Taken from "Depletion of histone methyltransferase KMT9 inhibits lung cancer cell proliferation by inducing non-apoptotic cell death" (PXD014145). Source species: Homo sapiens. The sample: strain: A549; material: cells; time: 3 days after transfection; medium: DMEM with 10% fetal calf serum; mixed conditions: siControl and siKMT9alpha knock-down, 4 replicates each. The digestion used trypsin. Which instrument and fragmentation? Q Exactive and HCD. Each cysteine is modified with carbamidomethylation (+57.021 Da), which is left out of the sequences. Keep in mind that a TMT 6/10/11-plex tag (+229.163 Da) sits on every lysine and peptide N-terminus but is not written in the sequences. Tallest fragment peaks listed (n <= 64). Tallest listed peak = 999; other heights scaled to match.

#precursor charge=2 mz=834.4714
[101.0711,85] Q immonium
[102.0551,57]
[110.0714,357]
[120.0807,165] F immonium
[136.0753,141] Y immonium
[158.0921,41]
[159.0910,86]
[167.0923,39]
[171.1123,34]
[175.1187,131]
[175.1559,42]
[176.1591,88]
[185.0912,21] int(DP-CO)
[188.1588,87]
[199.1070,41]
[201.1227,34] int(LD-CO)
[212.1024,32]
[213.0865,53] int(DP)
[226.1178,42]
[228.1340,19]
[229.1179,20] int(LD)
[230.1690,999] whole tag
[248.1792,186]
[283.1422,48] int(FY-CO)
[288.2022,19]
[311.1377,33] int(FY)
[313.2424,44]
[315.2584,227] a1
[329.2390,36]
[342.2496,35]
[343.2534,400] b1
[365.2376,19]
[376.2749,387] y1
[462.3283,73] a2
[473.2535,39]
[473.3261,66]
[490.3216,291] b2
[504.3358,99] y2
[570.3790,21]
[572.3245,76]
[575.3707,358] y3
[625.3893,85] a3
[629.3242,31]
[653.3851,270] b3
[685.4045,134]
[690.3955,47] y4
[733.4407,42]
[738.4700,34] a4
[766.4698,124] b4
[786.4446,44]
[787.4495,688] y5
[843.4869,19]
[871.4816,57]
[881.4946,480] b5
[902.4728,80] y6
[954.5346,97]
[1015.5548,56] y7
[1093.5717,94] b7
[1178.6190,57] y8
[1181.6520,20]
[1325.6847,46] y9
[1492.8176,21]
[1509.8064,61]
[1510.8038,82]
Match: LFYLDPDAQK [99%]
PTMs: only the fixed ones | Formula: C73[13C]8H124N14[15N]2O21 | Calculated monoisotopic mass: 1666.9336 Da | Error: -3.2 ppm | Share of listed intensity explained: 71% | Backbone bonds with an ion: 9 of 9 | Protein match: Dedicator of cytokinesis protein 9 (DOCK9, Q9BZ29) | Protein's organism: Homo sapiens | Residues whose order the peaks leave open: none